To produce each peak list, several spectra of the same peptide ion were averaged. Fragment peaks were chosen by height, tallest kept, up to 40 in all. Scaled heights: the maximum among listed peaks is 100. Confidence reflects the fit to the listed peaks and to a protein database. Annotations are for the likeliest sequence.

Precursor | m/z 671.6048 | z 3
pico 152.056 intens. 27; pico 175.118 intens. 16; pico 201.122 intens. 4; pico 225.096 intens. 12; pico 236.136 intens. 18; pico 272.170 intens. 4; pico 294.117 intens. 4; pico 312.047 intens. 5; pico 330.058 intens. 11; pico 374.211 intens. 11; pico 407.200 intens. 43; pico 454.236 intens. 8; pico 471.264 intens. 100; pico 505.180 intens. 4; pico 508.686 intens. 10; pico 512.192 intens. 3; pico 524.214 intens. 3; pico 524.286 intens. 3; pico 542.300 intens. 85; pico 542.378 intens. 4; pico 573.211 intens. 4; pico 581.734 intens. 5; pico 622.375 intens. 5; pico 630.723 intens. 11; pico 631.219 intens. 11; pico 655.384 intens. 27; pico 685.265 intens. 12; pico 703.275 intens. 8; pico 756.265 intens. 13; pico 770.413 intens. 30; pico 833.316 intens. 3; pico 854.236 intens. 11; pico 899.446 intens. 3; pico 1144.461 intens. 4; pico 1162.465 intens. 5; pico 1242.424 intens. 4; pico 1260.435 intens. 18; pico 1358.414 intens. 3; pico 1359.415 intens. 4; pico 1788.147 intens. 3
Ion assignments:
175.12: y1
374.21: y3
471.26: y4
236.14: y4++
542.30: y5
655.38: y6
770.41: y7
899.45: y8
225.10: b2
505.18: b4
703.28: b6
1358.41: b11
454.24: y4-NH3
294.12: b3-H3PO4
407.20: b4-H3PO4
685.27: b6-H2O
508.69: b9-H3PO4++
573.21: b10-H3PO4++
1260.44: b11-H3PO4
630.72: b11-H3PO4++
631.22: b11-H3PO4++ isotope
1359.42: b11 isotope
Proposed peptides:
  HSS(ph)LPTES(ph)DEDIAPAQR (80%)
  HSS(ph)LPT(ph)ESDEDIAPAQR (10%)
The fragments leave the site open.
Protein: AP-3 complex subunit delta-1 (Ap3d1, O54774); Location: 753-769

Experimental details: The specimen is from Mus musculus. The fragmentation method was HCD.